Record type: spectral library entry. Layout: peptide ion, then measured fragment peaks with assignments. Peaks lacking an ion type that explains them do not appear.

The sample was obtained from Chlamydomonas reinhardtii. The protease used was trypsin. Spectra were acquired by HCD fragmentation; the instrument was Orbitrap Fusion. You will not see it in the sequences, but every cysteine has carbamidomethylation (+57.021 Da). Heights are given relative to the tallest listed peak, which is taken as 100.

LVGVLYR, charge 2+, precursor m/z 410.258
136.076 7 <immonium Y>
175.119 4 <y(1)>
185.165 53 <a(2)>
213.159 10 <b(2)>
270.181 8 <b(3)>
277.155 4 <int. LY>
321.155 6 <y(2)-NH3>
338.182 6 <y(2)>
434.240 4 <y(3)-NH3>
451.266 9 <y(3)>
607.356 100 <y(5)>
706.425 11 <y(6)>
Estimated confidence: secure

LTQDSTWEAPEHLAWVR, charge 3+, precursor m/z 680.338
159.092 38 <immonium W>
175.119 43 <y(1)>
187.144 49 <a(2)>
197.129 17 <b(2)-H2O>
215.139 30 <b(2)>
325.187 21 <b(3)-H2O>
460.265 17 <y(3)>
504.274 25 <y(8)²⁺>
504.776 28 <y(8)²⁺+i>
531.304 26 <y(4)>
539.793 59 <y(9)²⁺>
595.309 14 <y(10)-H2O²⁺>
604.314 17 <y(10)²⁺>
608.961 14 <y(15)³⁺>
644.386 16 <y(5)>
697.354 48 <y(11)²⁺>
747.877 16 <y(12)²⁺>
781.446 31 <y(6)>
791.394 20 <y(13)²⁺>
791.895 24 <y(13)²⁺+i>
848.909 55 <y(14)²⁺>
904.425 25 <y(15)-NH3²⁺>
910.494 17 <y(7)>
912.936 31 <y(15)²⁺>
913.440 45 <y(15)²⁺+i>
1007.541 100 <y(8)>
1078.578 43 <y(9)>
1207.620 33 <y(10)>
Estimated confidence: secure

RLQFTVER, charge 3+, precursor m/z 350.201
120.081 100 <immonium F>
157.108 9 <y(1)-H2O>
173.128 12 <int. TV-CO>
175.119 39 <y(1)>
191.118 12 <b(3)-NH3²⁺>
199.629 7 <b(3)²⁺>
201.123 6 <int. TV>
242.197 8 <a(2)>
253.165 8 <b(2)-NH3>
270.192 31 <b(2)>
286.150 7 <y(2)-H2O>
287.134 9 <y(2)-NH3>
304.161 28 <y(2)>
370.256 17 <a(3)>
398.251 46 <b(3)>
403.230 58 <y(3)>
504.277 24 <y(4)>
517.324 25 <a(4)>
545.319 13 <b(4)>
628.356 10 <b(5)-H2O>
651.346 6 <y(5)>
Estimated confidence: secure

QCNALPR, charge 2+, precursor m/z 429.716
158.092 7 <y(1)-NH3>
175.119 21 <y(1)>
255.145 24 <y(2)-NH3>
271.085 9 <b(2)-H2O>
272.069 15 <b(2)-NH3>
272.171 79 <y(2)>
385.129 5 <b(3)-H2O>
385.255 33 <y(3)>
386.112 26 <b(3)-NH3>
420.710 100 <precursor-H2O²⁺>
456.165 8 <b(4)-H2O>
456.292 22 <y(4)>
457.149 18 <b(4)-NH3>
553.309 5 <y(5)-NH3>
569.249 4 <b(5)-H2O>
570.336 53 <y(5)>
730.367 12 <y(6)>
Estimated confidence: secure

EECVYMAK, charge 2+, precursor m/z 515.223
129.102 30 <y(1)-H2O>
130.086 13 <y(1)-NH3>
133.043 24 <immonium C(cam)>
147.113 22 <y(1)>
201.123 28 <y(2)-NH3>
218.150 55 <y(2)>
231.097 28 <a(2)>
241.082 24 <b(2)-H2O>
349.190 44 <y(3)>
386.179 17 <y(6)²⁺>
401.112 70 <b(3)-H2O>
423.169 12 <int. CVY>
500.180 20 <b(4)-H2O>
512.253 100 <y(4)>
611.322 35 <y(5)>
663.244 7 <b(5)-H2O>
754.324 6 <y(6)-NH3>
771.353 41 <y(6)>
Estimated confidence: secure

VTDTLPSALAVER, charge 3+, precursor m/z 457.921
175.119 39 <y(1)>
201.123 21 <b(2)>
304.162 25 <y(2)>
364.210 25 <y(7)-H2O²⁺>
399.187 24 <b(4)-H2O>
403.230 41 <y(3)>
474.267 100 <y(4)>
530.282 33 <b(5)>
587.352 38 <y(5)>
658.387 25 <y(6)>
745.422 21 <y(7)>
842.473 32 <y(8)>
Estimated confidence: secure